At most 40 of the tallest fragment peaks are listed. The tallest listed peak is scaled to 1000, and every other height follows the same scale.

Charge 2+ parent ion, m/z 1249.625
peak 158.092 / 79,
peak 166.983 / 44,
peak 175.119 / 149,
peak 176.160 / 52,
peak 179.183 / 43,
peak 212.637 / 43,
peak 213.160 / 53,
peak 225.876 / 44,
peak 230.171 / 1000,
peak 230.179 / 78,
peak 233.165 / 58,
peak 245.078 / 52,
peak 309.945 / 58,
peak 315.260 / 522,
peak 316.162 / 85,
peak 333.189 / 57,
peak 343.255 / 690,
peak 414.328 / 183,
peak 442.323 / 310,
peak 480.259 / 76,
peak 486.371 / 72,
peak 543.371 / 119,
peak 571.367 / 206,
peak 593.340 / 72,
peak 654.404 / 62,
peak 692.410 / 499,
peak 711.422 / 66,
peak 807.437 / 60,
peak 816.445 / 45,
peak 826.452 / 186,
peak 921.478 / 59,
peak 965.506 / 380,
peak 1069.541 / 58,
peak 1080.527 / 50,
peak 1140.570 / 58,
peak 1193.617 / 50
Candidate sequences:
#1 [TMT6plex]-IVEM[Oxidation]GDENATLDGTDVLFTGR: 99%
Modified residues: a TMT 6/10/11-plex tag on the N-terminus and oxidation on M4
Share of listed intensity explained: 90%
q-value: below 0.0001
Protein: Putative hydrolase DDAH2 (Ddah2, Q99LD8)
Position in protein: 114-134
Observed mass: 2497.235 Da
Annotation: intact tag = 230.17; b1 = 343.26; a1 = 315.26; y6 = 692.41; y9 = 965.51; b2 = 442.32; b3 = 571.37; b6-CH4SO = 826.45; a2 = 414.33; y1 = 175.12; a3 = 543.37; y3-NH3 = 316.16; y1-NH3 = 158.09; y4 = 480.26; y5 = 593.34; b5-CH4SO = 711.42; b4-CH4SO = 654.40; y7 = 807.44; b8-CH4SO = 1069.54; b9-CH4SO = 1140.57; y3 = 333.19; int VL = 213.16; int DE = 245.08; y11 = 1193.62; y10 = 1080.53

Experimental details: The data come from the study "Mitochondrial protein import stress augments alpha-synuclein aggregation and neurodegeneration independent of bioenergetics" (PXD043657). The sample is from Mus musculus. Experimental condition: material: spinal cord, Triton X-100 insoluble fraction; extract: 0.5% Triton X-100 insoluble fraction. The protease used was trypsin. Data acquired on Orbitrap Fusion Lumos.